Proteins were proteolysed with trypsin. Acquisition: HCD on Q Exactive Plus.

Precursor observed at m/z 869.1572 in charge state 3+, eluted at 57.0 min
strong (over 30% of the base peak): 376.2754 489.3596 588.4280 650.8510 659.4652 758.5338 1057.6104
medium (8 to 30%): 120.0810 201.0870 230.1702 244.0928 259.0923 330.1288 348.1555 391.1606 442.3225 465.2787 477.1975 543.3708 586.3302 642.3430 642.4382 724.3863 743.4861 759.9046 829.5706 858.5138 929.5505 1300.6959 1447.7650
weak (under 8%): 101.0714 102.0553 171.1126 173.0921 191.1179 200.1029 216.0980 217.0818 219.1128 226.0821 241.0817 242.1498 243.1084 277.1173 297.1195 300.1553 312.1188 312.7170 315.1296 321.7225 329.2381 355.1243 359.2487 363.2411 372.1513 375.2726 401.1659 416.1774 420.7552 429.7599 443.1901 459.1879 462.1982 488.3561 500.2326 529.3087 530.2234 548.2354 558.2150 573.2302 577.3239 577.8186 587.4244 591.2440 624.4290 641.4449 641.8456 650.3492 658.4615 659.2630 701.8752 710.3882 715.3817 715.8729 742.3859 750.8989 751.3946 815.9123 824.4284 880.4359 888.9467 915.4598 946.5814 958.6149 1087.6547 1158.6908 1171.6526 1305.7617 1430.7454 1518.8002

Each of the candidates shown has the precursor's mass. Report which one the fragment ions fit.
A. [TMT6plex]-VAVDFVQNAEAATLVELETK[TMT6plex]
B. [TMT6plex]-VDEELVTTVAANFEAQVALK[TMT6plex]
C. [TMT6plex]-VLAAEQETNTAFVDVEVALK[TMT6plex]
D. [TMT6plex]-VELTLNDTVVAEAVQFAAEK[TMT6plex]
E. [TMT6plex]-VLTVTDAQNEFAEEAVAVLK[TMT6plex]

Pick E, [TMT6plex]-VLTVTDAQNEFAEEAVAVLK[TMT6plex]. Matches among the b and y ions: 2 for A, 4 for B, 5 for C, 2 for D and 22 for E.

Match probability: 99%
Ions assigned:
mz,ion
376.2754,y1
489.3596,y2
588.4280,y3
659.4652,y4
758.5338,y5
829.5706,y6
958.6149,y7
1087.6547,y8
1158.6908,y9
1305.7617,y10
329.2381,b1
442.3225,b2
543.3708,b3
642.4382,b4
743.4861,b5
858.5138,b6
929.5505,b7
1057.6104,b8
1171.6526,b9
1300.6959,b10
1447.7650,b11
1518.8002,b12
359.2487,y1-NH3
321.7225,y4-NH3^2
624.4290,b4-H2O
1430.7454,b11-NH3
171.1126,internal AV
173.0921,internal AE-CO
191.1179,internal FA-CO
200.1029,internal AQ
201.0870,internal AE
216.0980,internal NE-CO
217.0818,internal TD
219.1128,internal FA
226.0821,internal NE-H2O
241.0817,internal EE-H2O
242.1498,internal AVA
243.1084,internal QN
244.0928,internal NE
259.0923,internal EE
277.1173,internal EF
300.1553,internal EAV
312.1188,internal AEE-H2O
315.1296,internal DAQ
330.1288,internal AEE
348.1555,internal EFA
372.1513,internal QNE
391.1606,internal NEF
401.1659,internal AEEA
416.1774,internal TDAQ
443.1901,internal AQNE
462.1982,internal NEFA
477.1975,internal EFAE
101.0714,immonium Q
102.0553,immonium E
120.0810,immonium F
230.1702,cleaved tag